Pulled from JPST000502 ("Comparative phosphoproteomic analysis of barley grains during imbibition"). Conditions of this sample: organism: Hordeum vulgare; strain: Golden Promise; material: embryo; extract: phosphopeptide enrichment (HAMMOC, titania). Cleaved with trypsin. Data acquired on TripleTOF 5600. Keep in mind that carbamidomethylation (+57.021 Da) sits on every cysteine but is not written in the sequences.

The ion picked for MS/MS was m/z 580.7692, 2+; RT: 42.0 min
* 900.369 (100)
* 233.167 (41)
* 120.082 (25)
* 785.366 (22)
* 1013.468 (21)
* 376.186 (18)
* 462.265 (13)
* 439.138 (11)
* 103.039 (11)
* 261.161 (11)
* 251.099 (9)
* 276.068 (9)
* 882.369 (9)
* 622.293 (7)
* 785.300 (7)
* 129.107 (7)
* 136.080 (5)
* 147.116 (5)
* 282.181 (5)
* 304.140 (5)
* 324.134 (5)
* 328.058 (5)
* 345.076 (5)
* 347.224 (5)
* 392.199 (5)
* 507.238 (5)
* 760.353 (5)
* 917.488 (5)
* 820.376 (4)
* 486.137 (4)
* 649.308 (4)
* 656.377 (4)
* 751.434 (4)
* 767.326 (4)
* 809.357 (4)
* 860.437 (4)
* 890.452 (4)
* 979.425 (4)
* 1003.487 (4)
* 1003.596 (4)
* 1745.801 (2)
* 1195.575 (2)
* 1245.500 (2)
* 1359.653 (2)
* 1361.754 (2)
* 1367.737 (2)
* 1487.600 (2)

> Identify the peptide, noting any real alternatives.
FLDYCDSLK
ID confidence: 98%

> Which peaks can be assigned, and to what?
{"imm F": 120.08, "a2": 233.17, "b2": 261.16, "CD internal": 276.07, "y3": 347.22, "b3": 376.19, "y8^2": 507.24, "y5": 622.29, "y6-H2O": 767.33, "y7-H2O": 882.37, "y7": 900.37, "y8": 1013.47}

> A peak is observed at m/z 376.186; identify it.
It is b3 at m/z 376.186: the first 3 residues (FLD), charge 1+.